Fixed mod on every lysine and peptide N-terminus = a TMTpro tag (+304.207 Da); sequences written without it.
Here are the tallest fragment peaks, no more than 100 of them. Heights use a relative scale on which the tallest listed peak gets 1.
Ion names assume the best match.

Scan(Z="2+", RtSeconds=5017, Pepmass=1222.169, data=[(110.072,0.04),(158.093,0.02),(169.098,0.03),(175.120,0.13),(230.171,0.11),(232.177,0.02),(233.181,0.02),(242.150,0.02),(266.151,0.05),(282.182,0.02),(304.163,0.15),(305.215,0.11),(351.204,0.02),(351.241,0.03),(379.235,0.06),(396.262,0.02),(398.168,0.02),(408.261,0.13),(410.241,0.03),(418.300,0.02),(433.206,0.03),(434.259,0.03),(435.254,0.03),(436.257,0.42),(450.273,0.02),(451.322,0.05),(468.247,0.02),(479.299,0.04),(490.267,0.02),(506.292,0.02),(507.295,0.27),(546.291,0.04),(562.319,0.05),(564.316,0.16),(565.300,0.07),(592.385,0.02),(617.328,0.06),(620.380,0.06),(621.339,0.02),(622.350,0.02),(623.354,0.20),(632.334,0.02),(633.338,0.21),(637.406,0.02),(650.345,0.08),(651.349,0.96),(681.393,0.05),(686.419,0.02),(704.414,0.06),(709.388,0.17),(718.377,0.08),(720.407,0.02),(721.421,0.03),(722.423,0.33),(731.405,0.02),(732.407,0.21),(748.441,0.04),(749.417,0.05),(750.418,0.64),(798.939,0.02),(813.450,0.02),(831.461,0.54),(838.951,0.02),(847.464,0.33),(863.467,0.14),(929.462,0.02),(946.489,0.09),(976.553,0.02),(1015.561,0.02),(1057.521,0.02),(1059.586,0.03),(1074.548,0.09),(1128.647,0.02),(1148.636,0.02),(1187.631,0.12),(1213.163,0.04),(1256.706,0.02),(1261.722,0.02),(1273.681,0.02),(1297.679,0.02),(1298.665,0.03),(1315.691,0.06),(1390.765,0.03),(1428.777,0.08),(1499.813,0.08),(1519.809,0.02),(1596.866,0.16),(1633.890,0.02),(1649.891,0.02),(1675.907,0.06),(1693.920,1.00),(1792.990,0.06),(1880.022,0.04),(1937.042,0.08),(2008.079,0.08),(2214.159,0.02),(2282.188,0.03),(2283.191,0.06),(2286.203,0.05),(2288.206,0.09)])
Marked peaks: 175.120 is y1, 304.163 is y2, 433.206 is y3, 546.291 is y4, 617.328 is y5, 718.377 is y6, 831.461 is y7, 946.489 is y8, 1074.548 is y9, 1187.631 is y10, 1315.691 is y11, 1428.777 is y12, 1499.813 is y13, 1596.866 is y14, 798.939 is y14^2, 1693.920 is y15, 1792.990 is y16, 1880.022 is y17, 1937.042 is y18, 2008.079 is y19, 436.257 is b1, 507.295 is b2, 564.316 is b3, 651.349 is b4, 750.418 is b5, 847.464 is b6, 1015.561 is b8, 1128.647 is b9, 1256.706 is b10, 158.093 is y1-NH3, 813.450 is y7-H2O, 929.462 is y8-NH3, 1057.521 is y9-NH3, 1297.679 is y11-H2O, 1298.665 is y11-NH3, 1675.907 is y15-H2O, 838.951 is y15-NH3^2, 633.338 is b4-H2O, 732.407 is b5-H2O, 408.261 is a1, 479.299 is a2, 623.354 is a4, 722.423 is a5, 1213.163 is precursor-H2O^2, 169.098 is int. PA, 242.150 is int. LQ, 266.151 is int. PPA, 282.182 is int. PAL, 379.235 is int. PPAL, 410.241 is int. PALQ, 620.380 is int. PPALQL, 305.215 is tag ion
Peptide: MAGSVPPALQLQDLTALEER, confident
Formula: C100[13C]7H180N26[15N]2O34S | Calculated mass: 2442.3113 Da | Share of listed intensity explained: 80% | Bonds covered: 19 of 19 | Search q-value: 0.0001 | Species: Mus musculus | Measured neutral mass: 2442.323 Da | Order not shown by the fragments: none

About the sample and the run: Taxonomy: Mus musculus. The sample: run type: fraction series; material: liver; fraction: 48. Digestion: trypsin. The instrument was Orbitrap Exploris 480, and the fragmentation method was HCD.